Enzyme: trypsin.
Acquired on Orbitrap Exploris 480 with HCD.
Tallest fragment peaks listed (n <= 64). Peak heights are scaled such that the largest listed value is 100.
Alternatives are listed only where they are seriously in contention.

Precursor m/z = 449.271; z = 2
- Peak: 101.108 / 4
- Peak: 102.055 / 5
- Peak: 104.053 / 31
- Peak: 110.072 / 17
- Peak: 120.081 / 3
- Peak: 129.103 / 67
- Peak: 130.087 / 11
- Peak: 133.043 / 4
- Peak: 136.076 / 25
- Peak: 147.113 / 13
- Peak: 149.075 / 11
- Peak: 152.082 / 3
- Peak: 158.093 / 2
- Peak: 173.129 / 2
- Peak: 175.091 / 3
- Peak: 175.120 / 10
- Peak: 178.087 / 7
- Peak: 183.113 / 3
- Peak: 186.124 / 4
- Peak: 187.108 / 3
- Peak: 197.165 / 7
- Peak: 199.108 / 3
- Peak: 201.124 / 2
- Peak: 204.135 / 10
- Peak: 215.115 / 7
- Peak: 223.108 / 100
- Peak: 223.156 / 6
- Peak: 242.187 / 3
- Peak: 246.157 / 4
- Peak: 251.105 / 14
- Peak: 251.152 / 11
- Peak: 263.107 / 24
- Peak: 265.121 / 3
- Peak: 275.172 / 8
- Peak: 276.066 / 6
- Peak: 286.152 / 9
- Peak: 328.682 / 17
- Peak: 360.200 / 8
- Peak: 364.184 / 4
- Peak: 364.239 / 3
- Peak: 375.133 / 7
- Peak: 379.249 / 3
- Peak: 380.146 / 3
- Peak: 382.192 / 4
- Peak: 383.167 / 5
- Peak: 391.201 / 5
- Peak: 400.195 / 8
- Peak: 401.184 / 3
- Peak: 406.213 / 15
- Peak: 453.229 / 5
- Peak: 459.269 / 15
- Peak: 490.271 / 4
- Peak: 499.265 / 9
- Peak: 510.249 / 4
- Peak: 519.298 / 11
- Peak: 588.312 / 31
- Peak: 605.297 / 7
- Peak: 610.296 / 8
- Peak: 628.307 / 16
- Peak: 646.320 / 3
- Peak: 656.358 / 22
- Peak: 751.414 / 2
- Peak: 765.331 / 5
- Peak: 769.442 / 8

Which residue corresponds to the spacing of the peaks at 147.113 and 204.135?
The residue matching the gap of 57.022 is glycine (G), residue mass 57.021.

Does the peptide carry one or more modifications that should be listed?
No, none to report.

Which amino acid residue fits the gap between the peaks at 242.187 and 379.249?
The residue matching the gap of 137.062 is histidine (H), residue mass 137.059.

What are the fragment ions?
129.103 = y1-H2O+, 104.053 = Imm-M, 656.358 = y6+, 328.682 = y6++, 110.072 = Imm-H, 406.213 = y4+, 147.113 = y1+, 519.298 = y5+, 130.087 = y1-NH3+, 204.135 = y2+, 275.172 = y3+, 769.442 = y7+, 453.229 = int HIMA, 101.108 = a1+, 186.124 = y2-H2O+, 382.192 = int HIM, 379.249 = b3+, 364.239 = int IHI, 187.108 = y2-NH3+, 242.187 = b2+

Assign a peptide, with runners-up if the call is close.
1. KIHIMAGK 0.99

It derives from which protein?
Putative hydroxypyruvate isomerase (733011, Q1HPN3), residues 101 to 108 (not unique: other genes encoding it, 1).

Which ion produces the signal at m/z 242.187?
The peak at m/z 242.187 is b2+: the first 2 residues (KI), charge 1+.

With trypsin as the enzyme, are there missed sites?
1 skipped, after K1.